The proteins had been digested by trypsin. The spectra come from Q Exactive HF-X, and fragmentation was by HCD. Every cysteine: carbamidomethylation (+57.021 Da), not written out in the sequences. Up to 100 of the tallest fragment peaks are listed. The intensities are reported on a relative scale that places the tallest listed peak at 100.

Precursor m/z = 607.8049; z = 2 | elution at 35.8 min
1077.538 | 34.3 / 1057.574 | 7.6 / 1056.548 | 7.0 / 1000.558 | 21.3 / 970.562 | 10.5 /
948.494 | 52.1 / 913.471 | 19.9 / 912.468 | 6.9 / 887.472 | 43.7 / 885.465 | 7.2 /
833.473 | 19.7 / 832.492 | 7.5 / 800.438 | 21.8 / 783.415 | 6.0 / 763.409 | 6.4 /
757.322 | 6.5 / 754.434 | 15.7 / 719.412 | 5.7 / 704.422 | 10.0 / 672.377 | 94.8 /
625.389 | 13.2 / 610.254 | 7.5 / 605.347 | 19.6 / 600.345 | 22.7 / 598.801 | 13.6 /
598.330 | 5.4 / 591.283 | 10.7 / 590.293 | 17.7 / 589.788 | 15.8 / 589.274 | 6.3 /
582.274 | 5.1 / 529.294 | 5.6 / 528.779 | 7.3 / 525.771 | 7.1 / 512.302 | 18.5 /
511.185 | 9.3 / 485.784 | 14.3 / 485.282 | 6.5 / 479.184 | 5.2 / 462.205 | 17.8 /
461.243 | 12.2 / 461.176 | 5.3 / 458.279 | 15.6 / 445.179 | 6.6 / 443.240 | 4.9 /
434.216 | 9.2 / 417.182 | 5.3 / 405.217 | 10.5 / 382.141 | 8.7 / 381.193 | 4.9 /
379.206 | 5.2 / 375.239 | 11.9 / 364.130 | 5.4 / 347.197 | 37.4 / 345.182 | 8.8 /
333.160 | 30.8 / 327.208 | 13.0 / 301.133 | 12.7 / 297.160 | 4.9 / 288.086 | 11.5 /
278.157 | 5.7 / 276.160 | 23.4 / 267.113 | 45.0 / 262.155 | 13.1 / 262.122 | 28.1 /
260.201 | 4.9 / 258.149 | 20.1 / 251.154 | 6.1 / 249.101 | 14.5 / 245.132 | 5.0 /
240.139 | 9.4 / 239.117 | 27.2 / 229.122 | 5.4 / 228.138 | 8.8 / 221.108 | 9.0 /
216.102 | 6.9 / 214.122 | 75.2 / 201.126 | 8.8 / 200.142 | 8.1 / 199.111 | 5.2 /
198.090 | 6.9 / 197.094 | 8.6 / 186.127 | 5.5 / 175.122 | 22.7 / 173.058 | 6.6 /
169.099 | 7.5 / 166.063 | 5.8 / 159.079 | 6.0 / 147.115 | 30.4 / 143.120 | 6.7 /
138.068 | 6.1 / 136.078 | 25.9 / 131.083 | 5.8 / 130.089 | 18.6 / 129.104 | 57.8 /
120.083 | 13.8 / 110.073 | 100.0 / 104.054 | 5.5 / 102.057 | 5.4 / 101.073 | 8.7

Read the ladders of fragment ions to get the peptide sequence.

The uncharged mass of the precursor at m/z 607.8049 (2+) is 1213.595 Da.

The y series is read from the C-terminus and starts from water plus a proton (19.018):
y1 175.122: +156.104 = R
y2 262.155: +87.033 = S
y4 458.279: +196.124 = perhaps P + V (order unknown)
y5 605.347: +147.068 = F
y6 704.422: +99.075 = V
y8 948.494: +244.072 = perhaps D + E, or M(+15.99) + P (order unknown)
y9 1077.538: +129.044 = E
The last y ion falls 137.06 short of MH+, which corresponds to H

Take a proton (1.007) as the start and read the b series from the N-terminus:
b2 267.113: +266.106 = perhaps E + H (order unknown)
b3 382.141: +115.028 = D
b4 511.185: +129.044 = E
b5 610.254: +99.069 = V
b6 757.322: +147.068 = F

That gives HEDEVF{196.124}SR; these steps do not settle the rest.

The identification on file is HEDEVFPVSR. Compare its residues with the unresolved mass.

- PV: calculated 196.121, observed 196.124
Its calculated mass is 1213.573 Da, and the precursor gives 1213.595.

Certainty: 99%
Peak identities: 110.073 = Imm-H, 948.494 = y8, 267.113 = b2, 1077.538 = y9, 239.117 = a2, 175.122 = y1, 605.347 = y5, 458.279 = y4, 249.101 = b2-H2O, 120.083 = Imm-F, 598.801 = parent-H2O++, 262.155 = y2, 704.422 = y6, 511.185 = b4, 382.141 = b3, 610.254 = b5, 757.322 = b6, 102.057 = Imm-E, 364.130 = b3-H2O
Probable second peptide in the scan: VNLSQPAVTER (2+), giving 214.122 = b2, 327.208 = b3, 405.217 = y3, 672.377 = y6, 800.438 = y7, 887.472 = y8, 1000.558 = y9